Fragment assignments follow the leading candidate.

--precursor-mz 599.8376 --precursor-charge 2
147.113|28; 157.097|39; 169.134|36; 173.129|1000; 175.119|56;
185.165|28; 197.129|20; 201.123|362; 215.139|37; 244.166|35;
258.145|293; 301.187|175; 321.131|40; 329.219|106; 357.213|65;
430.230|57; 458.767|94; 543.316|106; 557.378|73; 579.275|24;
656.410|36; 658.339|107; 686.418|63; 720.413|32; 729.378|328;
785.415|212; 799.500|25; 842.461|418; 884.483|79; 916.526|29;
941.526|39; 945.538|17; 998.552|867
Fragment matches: y1 +K = 147.113; y2 +P = 244.166; y3 +G = 301.187; y4 +Q(+0.98) = 430.230; y5 +L = 543.316; y6 +D = 658.339; y7 +A = 729.378; y8 +L = 842.461; y9 +V = 941.526; y10 +G = 998.552; b2 +TV = 201.123; b3 +G = 258.145; b4 +V = 357.213; a2 = 173.129; a4 = 329.219; internal-VG = 157.097
Rank 1: TVGVLADLQ(+0.98)GPK
Confidence in the match: very strong, 99%
Formula: C53H91N13O18
Calculated monoisotopic mass: 1197.6605 Da
Precursor error: +0.1 ppm
Cleavages seen: 10 of 11
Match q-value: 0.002

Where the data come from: Experimental condition: extract: SP3 protein extraction, tryptic peptides. Peptides were produced with trypsin as the protease. The mass spectrometer was Q Exactive.